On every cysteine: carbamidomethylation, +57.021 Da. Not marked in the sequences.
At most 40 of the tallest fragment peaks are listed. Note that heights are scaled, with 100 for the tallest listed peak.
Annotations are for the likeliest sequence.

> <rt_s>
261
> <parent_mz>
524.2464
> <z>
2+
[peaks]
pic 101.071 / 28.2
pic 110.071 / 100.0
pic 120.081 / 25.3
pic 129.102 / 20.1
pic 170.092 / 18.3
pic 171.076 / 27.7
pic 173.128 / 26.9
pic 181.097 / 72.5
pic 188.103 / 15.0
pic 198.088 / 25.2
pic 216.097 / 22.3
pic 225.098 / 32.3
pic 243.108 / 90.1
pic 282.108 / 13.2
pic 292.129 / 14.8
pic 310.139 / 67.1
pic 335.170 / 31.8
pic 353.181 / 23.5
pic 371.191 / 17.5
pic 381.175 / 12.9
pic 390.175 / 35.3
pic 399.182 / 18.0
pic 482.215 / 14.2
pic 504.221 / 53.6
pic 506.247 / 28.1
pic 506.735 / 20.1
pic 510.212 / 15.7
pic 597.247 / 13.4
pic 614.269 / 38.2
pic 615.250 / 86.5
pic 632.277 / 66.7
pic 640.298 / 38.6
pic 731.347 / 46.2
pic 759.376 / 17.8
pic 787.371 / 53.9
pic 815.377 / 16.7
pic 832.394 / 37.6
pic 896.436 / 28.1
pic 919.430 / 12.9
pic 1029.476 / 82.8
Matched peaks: 101.071 (a1), 110.071 (immonium H), 120.081 (immonium F), 188.103 (a2), 198.088 (b2-H2O), 216.097 (b2), 225.098 (y2-H2O), 243.108 (y2), 390.175 (y3), 504.221 (y4), 614.269 (y5-H2O), 615.250 (y5-NH3), 632.277 (y5), 640.298 (b6-H2O), 731.347 (y6), 787.371 (b7-H2O), 832.394 (y7), 919.430 (y8)
Proposed peptide: QSTVQNFHS (prob. 0.99)
Chemical formula: C44H66N14O16; Monoisotopic mass: 1046.4781 Da; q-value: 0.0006; Measured neutral mass: 1046.478 Da

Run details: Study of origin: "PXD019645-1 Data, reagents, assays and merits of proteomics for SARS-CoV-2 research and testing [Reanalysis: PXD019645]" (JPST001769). The peptides come from proteins digested with trypsin. The spectra were recorded on Orbitrap Fusion Lumos.